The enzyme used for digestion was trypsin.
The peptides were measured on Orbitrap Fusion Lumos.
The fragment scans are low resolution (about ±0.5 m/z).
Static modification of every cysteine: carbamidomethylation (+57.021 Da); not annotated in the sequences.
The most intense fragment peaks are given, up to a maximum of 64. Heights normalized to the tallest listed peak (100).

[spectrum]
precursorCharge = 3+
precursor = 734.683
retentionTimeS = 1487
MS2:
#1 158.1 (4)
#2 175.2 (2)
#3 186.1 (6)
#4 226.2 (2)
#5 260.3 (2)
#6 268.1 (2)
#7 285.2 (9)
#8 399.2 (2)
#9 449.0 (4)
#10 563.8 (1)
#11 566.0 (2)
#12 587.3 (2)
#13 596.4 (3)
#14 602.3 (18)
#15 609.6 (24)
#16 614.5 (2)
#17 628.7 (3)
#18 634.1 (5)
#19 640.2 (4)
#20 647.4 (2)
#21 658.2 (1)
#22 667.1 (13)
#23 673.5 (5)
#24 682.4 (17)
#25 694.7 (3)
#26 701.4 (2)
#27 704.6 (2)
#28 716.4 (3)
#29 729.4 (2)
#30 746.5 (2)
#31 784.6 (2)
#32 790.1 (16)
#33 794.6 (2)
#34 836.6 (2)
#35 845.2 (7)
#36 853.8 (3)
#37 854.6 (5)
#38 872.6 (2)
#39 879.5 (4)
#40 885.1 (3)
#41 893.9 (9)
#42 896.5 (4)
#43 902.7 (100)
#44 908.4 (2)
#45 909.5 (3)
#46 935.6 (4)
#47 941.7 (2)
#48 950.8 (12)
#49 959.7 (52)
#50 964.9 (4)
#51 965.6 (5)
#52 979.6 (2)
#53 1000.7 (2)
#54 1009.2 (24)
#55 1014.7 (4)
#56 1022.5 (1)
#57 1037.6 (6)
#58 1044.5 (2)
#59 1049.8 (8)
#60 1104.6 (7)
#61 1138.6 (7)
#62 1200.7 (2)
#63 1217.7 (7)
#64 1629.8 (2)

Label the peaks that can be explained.
902.7 = y15²⁺, 959.7 = y16²⁺, 609.6 = y10²⁺, 1009.2 = y17²⁺, 602.3 = y15³⁺, 790.1 = y13²⁺, 667.1 = y11²⁺, 950.8 = y16-H2O²⁺ or y16-NH3²⁺, 285.2 = b3, 1217.7 = y10, 186.1 = b2, 449.0 = y7²⁺, 1014.7 = b18²⁺, 879.5 = y7-NH3, 896.5 = y7, 640.2 = y16³⁺, 853.8 = y14²⁺, 566.0 = y9²⁺, 1629.8 = b15, 175.2 = y1

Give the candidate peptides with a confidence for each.
NAVNPQMDDSPHPPERIER (0.99)

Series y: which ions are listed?
y1, y7, y9, y10, y11, y13, y14, y15, y16 and y17.

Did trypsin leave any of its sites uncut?
Count: 1. Location: after R16.

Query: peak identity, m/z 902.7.
m/z 902.7 is y15²⁺: the last 15 residues (PQMDDSPHPPERIER), charge 2+.

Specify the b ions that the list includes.
b2, b3, b15 and b18.